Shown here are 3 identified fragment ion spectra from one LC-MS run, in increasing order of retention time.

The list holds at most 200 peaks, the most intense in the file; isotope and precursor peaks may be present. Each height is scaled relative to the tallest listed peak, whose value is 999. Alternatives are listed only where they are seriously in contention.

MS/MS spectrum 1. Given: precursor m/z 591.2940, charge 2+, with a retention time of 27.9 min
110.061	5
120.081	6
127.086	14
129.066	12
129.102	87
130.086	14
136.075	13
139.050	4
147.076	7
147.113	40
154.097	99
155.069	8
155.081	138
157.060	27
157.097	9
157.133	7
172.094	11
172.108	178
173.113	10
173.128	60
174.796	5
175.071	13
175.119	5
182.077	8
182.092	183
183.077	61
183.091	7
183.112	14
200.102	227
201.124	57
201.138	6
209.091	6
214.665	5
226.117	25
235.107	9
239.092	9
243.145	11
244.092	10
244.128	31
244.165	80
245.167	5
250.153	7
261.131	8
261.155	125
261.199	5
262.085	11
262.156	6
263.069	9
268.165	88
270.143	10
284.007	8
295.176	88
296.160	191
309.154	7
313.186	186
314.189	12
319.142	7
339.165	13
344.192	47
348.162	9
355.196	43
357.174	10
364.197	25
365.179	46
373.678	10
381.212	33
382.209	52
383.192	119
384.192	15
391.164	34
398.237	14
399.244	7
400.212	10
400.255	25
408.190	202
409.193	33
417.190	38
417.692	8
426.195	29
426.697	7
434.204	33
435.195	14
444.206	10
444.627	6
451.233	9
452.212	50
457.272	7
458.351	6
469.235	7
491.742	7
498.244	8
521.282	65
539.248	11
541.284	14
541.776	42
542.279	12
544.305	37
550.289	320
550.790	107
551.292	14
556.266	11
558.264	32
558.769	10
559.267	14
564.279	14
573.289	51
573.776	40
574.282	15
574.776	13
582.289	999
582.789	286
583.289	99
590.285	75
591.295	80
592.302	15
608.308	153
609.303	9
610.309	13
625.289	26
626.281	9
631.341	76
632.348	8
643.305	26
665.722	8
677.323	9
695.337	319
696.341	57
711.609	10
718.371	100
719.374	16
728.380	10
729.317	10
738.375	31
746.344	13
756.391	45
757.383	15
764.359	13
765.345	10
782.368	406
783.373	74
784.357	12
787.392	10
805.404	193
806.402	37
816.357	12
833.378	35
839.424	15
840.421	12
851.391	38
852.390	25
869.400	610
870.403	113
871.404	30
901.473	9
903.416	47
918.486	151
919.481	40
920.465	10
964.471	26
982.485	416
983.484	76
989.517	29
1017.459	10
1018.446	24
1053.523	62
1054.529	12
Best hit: QALSSSSIM(ox)NK - secure, 99%
Fragment matches: 582.289 precursor-H2O++, 869.400 y8, 982.485 y9, 782.368 y7, 695.337 y6, 582.789 precursor-H2O++ isotope, 200.102 b2, 408.190 y3, 805.404 y8-CH4SO, 296.160 b3-NH3, 313.186 b3, 182.092 b2-H2O, 172.108 a2, 608.308 y5, 918.486 y9-CH4SO, 261.155 y2, 383.192 b4-NH3, 870.403 y8 isotope, 718.371 y7-CH4SO, 583.289 precursor-H2O++ 2nd isotope, 295.176 b3-H2O, 129.102 y1-H2O, 591.295 precursor++, 983.484 y9 isotope, 631.341 y6-CH4SO, 783.373 y7 isotope, 1053.523 y10, 183.077 b2-NH3, 173.128 LS-CO internal, 696.341 y6 isotope, 201.124 LS internal, 382.209 b4-H2O, 903.416 b9-H2O, 344.192 y3-CH4SO, 756.391 b8-H2O, 919.481 y9-CH4SO isotope, 147.113 y1, 851.391 y8-H2O, 544.305 y5-CH4SO, 806.402 y8-CH4SO isotope, 391.164 y3-NH3, 409.193 y3 isotope, 244.128 y2-NH3, 871.404 y8 2nd isotope, 426.195 y8-H2O++, 157.060 SS-H2O internal, 964.471 y9-H2O, 643.305 b7-H2O, 852.390 y8-H2O isotope, 1018.446 b10-NH3, 719.374 y7-CH4SO isotope, 384.192 b4-NH3 isotope, 130.086 y1-NH3, 183.112 LS-H2O internal, 175.071 SS internal, 764.359 y7-H2O, 339.165 y6-H2O++, 314.189 b3 isotope, 1054.529 y10 isotope, 556.266 b6-H2O, 262.085 M(ox)N internal, 243.145 y2-H2O, 765.345 y7-NH3, 1017.459 b10-H2O, 173.113 a2 isotope, 677.323 y6-H2O, 632.348 y6-CH4SO isotope, 426.697 y8-H2O++ isotope, 491.742 y9++, 469.235 b5-H2O, 147.076 SS-CO internal, 262.156 y2 isotope

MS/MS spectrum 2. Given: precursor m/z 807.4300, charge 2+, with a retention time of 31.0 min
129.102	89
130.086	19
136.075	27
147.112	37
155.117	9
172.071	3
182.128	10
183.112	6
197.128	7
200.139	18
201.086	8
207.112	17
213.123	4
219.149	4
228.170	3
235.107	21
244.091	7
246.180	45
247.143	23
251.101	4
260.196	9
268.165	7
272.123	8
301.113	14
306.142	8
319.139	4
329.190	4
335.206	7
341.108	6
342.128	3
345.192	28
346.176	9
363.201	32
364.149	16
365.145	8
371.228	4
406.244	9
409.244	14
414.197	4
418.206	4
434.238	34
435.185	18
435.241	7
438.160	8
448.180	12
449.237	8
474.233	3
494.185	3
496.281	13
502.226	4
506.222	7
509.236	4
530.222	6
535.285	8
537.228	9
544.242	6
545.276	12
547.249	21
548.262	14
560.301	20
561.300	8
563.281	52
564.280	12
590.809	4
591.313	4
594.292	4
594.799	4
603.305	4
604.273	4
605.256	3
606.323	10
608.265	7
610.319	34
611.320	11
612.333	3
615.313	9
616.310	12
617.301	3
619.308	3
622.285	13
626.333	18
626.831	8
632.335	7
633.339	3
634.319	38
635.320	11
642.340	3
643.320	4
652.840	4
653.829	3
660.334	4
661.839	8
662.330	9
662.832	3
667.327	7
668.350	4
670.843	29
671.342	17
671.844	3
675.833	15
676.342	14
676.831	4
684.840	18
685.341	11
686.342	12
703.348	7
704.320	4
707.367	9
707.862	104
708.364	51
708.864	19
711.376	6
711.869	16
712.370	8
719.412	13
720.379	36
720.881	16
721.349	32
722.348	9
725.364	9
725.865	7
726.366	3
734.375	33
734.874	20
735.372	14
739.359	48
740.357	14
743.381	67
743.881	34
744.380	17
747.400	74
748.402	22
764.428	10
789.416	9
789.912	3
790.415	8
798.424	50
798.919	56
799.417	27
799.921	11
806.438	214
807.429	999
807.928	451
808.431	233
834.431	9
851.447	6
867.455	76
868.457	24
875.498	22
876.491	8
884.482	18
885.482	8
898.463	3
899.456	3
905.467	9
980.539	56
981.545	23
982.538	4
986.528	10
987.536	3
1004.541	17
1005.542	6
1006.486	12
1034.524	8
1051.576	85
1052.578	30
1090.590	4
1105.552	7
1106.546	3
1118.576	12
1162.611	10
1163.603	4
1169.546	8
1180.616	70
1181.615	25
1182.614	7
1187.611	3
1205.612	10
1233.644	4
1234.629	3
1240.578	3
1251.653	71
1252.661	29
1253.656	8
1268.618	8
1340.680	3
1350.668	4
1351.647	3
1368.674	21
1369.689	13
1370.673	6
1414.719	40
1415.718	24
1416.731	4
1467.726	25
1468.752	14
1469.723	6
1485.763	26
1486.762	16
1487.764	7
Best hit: KAYAEALKENSYVK - secure, 99%
Fragment matches: 807.429 precursor++, 807.928 precursor++ isotope, 808.431 precursor++ 2nd isotope, 707.862 y12++, 129.102 y1-H2O, 1051.576 y9, 867.455 y7, 747.400 b7, 1251.653 y11, 1180.616 y10, 743.381 y13++, 798.919 precursor-NH3++, 980.539 y8, 563.281 b5, 708.364 y12++ isotope, 798.424 precursor-H2O++, 739.359 y6, 246.180 y2, 1414.719 y12, 634.319 b6, 147.112 y1, 434.238 b4, 743.881 y13++ isotope, 610.319 y5, 734.375 b13++, 363.201 b3, 721.349 y6-H2O, 1052.578 y9 isotope, 1252.661 y11 isotope, 345.192 b3-H2O, 136.075 Imm-Y, 799.417 precursor-NH3++ isotope, 1485.763 y13, 1181.615 y10 isotope, 1415.718 y12 isotope, 868.457 y7 isotope, 981.545 y8 isotope, 748.402 b7 isotope, 875.498 b8, 1368.674 b12, 235.107 AY internal, 734.874 b13++ isotope, 708.864 y12++ 2nd isotope, 130.086 y1-NH3, 626.333 y11++, 435.185 AYAE internal, 684.840 b12++, 200.139 b2, 1004.541 b9, 207.112 AY-CO internal, 744.380 y13++ 2nd isotope, 1486.762 y13 isotope, 364.149 YAE internal, 675.833 b12-H2O++, 740.357 y6 isotope, 735.372 b13++ 2nd isotope, 409.244 y3, 719.412 a7, 564.280 b5 isotope, 616.310 b6-H2O, 545.276 b5-H2O, 1118.576 b10, 611.320 y5 isotope, 635.320 b6 isotope, 685.341 b12++ isotope, 799.921 precursor-NH3++ 2nd isotope, 606.323 a6, 1205.612 b11, 986.528 b9-H2O, 1162.611 y10-H2O, 182.128 b2-H2O, 722.348 y6-H2O isotope, 725.364 b13-H2O++, 406.244 a4, 346.176 b3-NH3, 1253.656 y11 2nd isotope, 535.285 a5, 272.123 AEA internal, 365.145 NSY internal, 201.086 AE internal, 306.142 AYA internal, 626.831 y11++ isotope, 335.206 a3, 725.865 b13-H2O++ isotope, 1182.614 y10 2nd isotope, 244.091 EN internal, 1487.764 y13 2nd isotope, 435.241 b4 isotope, 1005.542 b9 isotope, 183.112 b2-NH3, 371.228 LKE internal, 1090.590 a10, 251.101 SY internal, 1233.644 y11-H2O, 590.809 y10++, 591.313 y10++ isotope, 1350.668 b12-H2O, 603.305 b11++, 1416.731 y12 2nd isotope, 494.185 ENSY internal, 228.170 y2-H2O, 987.536 b9-H2O isotope, 726.366 b13-H2O++ 2nd isotope, 1187.611 b11-H2O, 1351.647 b12-NH3, 1234.629 y11-NH3, 1340.680 a12

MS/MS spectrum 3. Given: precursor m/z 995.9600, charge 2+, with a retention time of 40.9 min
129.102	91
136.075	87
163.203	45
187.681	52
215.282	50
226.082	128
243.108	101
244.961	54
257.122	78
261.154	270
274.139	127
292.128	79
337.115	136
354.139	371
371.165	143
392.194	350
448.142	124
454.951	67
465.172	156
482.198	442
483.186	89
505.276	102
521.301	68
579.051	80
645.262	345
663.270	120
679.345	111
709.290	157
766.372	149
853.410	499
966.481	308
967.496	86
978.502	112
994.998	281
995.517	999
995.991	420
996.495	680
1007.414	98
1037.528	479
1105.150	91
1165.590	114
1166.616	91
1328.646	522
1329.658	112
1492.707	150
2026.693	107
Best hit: (ac)-SNQQYYQALSSSSIMNK - secure, 99%
Fragment matches: 1328.646 y12, 853.410 y8, 1037.528 y10, 482.198 b4-H2O, 354.139 b3-H2O, 392.194 y3, 645.262 b5-H2O, 966.481 y9, 261.154 y2, 766.372 y7, 371.165 NQQ internal, 226.082 b2-H2O, 663.270 b5, 1165.590 y11, 1329.658 y12 isotope, 679.345 y6, 505.276 y4, 243.108 NQ internal, 1007.414 b8-H2O, 129.102 y1-H2O, 483.186 b4-NH3, 136.075 Imm-Y, 292.128 QY internal, 257.122 QQ internal

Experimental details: The sample analysed here came from Homo sapiens. Fragmentation was carried out by HCD.